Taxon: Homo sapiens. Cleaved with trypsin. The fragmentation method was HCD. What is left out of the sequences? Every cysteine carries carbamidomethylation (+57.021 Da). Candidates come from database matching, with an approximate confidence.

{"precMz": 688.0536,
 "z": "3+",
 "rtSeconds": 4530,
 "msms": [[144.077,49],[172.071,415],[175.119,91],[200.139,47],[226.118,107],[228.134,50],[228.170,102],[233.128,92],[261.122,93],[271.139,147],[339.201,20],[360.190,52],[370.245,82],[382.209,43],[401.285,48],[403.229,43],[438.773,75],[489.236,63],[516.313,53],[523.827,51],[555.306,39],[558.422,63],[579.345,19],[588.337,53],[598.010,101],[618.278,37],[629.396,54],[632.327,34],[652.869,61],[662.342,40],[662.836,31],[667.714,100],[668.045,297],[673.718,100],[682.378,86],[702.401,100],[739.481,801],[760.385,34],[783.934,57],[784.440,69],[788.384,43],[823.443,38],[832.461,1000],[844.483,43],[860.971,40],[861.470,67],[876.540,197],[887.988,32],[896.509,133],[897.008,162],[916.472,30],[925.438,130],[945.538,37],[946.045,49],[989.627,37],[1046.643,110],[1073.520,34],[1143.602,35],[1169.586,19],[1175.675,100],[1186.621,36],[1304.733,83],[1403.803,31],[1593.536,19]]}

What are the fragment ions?
y1+ = 175.12; y3+ = 401.29; y6+ = 739.48; y6++ = 370.25; y7+ = 876.54; y7++ = 438.77; y8+ = 989.63; y9+ = 1046.64; y9++ = 523.83; y10+ = 1175.68; y11+ = 1304.73; y11++ = 652.87; y12+ = 1403.80; y12++ = 702.40; y13++ = 783.93; y14++ = 832.46; y14+++ = 555.31; y15++ = 896.51; y15+++ = 598.01; y16++ = 946.05; b1+ = 172.07; b2+ = 271.14; b9+ = 1073.52; b10+ = 1186.62; b11++ = 662.34; b15++ = 887.99; y10-H2O++ = 579.35; b3-NH3+ = 382.21; b10-NH3+ = 1169.59; a1+ = 144.08; precursor-NH3+++ = 682.38; PQ internal = 226.12; VK internal = 228.17; PY-CO internal = 233.13; PY internal = 261.12; PQI internal = 339.20; PYV internal = 360.19; PYVE internal = 489.24; PYVEE internal = 618.28; y13++ 13C = 784.44; y15++ 13C = 897.01

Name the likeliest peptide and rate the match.
(carb)-QVKPYVEEGLHPQIIIR (confidence 0.99)